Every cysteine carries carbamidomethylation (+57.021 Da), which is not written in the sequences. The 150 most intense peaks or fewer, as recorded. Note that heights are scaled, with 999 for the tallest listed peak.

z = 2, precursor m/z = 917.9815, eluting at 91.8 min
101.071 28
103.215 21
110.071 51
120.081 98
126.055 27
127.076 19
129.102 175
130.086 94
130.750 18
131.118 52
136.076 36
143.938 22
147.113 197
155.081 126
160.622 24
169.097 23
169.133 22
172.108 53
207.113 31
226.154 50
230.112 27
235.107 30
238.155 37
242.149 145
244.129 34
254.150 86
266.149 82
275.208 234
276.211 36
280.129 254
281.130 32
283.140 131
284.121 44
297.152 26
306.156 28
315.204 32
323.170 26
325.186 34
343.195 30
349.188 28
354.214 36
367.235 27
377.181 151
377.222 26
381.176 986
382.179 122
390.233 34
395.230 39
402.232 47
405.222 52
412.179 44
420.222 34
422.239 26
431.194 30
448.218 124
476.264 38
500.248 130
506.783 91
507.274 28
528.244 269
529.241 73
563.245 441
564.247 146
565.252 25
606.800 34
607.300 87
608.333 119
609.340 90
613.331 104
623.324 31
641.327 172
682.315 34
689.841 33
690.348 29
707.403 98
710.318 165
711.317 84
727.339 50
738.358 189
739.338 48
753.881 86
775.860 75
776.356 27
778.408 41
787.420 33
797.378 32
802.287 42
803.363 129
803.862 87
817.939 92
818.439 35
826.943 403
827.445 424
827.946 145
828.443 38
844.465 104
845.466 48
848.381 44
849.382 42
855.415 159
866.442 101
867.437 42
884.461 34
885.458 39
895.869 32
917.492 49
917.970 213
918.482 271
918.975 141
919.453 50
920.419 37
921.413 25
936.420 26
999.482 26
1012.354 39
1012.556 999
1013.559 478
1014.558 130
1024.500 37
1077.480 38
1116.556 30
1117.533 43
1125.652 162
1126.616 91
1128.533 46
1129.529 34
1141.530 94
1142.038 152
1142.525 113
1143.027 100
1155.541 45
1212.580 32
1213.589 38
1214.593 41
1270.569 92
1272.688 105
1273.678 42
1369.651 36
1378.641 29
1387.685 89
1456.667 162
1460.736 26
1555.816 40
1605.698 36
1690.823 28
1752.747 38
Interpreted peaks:
mz,ion
1012.556,y9
381.176,PPAD internal
1013.559,y9 13C
563.245,b6
827.445,y15^2 13C
826.943,y15^2
528.244,PPADF internal
280.129,b3
275.208,y2
917.970,parent^2
147.113,y1
129.102,y1-H2O
641.327,b13-NH3^2
710.318,b7
1125.652,y10
377.181,b4
564.247,b6 13C
827.946,y15^2 13C2
1014.558,y9 13C2
155.081,a2
448.218,b5
382.179,PPAD internal 13C
608.333,y5
1272.688,y11
844.465,y7
120.081,imm(F)
707.403,y6
130.086,y1-NH3
817.939,y15-H2O^2
506.783,y9^2
609.340,y5 13C
711.317,b7 13C
266.149,APP internal
405.222,PAHV internal
110.071,imm(H)
845.466,y7 13C
1128.533,b11
284.121,PAD internal
778.408,y14^2
1555.816,y14
828.443,y15^2 13C3
276.211,y2 13C
818.439,y15-H2O^2 13C
1129.529,b11 13C
390.233,y3
682.315,a7
244.129,DK internal
420.222,a5
281.130,b3 13C
623.324,PAHVAF internal
431.194,b5-NH3
349.188,a4
306.156,PAH internal
101.071,imm(Q)
565.252,b6 13C2
169.097,AP internal
Interpretation: (-17.03)-QAPPADFIPAHVAFDKK
Posterior probability: 99%
Not ruled out: nothing close
Protein: EF-hand domain-containing protein 1 (EFHC1, Q5JVL4); Organism: Homo sapiens; Residues the ladder does not order: Q1-A2, P9-A10, A13-F14

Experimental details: This sample is of Homo sapiens origin. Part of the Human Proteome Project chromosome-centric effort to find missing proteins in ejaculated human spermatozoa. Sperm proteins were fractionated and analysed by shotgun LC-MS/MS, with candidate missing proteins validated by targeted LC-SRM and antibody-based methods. Sample conditions: material: ejaculated spermatozoa. Enzyme: trypsin. Spectra were acquired by HCD fragmentation.